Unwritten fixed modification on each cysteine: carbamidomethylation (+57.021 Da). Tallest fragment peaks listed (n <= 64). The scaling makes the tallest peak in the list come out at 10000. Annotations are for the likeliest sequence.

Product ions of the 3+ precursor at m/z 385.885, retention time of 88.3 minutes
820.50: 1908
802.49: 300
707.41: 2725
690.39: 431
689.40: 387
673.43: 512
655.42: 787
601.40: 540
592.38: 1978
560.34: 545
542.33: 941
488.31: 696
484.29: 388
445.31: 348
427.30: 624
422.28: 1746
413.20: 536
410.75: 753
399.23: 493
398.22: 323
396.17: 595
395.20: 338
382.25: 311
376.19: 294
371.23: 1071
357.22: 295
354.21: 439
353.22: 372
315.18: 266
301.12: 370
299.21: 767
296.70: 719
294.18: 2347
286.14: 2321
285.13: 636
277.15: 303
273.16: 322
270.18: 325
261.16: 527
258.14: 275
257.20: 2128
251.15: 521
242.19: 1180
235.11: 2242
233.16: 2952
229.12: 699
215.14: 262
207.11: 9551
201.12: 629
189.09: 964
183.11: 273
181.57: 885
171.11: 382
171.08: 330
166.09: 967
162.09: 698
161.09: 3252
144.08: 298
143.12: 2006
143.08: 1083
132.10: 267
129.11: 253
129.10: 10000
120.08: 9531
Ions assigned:
| m/z | ion |
|---|---|
| 166.09 | y1 +F |
| 294.18 | y2 +K |
| 422.28 | y3 +K |
| 592.38 | y5 +GL |
| 296.70 | y5 2+ |
| 707.41 | y6 +D |
| 354.21 | y6 2+ |
| 820.50 | y7 +L |
| 410.75 | y7 2+ |
| 484.29 | y8 2+ +F |
| 189.09 | b2 +TS |
| 277.15 | y2-NH3 |
| 689.40 | y6-H2O |
| 802.49 | y7-H2O |
| 171.08 | b2-H2O |
| 161.09 | a2 |
| 286.14 | internal LDG |
| 299.21 | internal GLK |
| 376.19 | internal FLD |
| 399.23 | internal LDGL |
| 427.30 | internal GLKK |
| 120.08 | immonium F |
Candidate: TSFLDGLKKF
Assignment confidence: 0.99
Alternative assignments: -
Intensity explained: 41%
Taxon: Homo sapiens
Neutral mass: 1154.633 Da

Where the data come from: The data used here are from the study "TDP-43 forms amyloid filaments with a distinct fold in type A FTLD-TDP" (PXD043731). The sample material stems from Homo sapiens. The sample was digested using chymotrypsin. Spectra from Orbitrap Eclipse, fragmentation method HCD.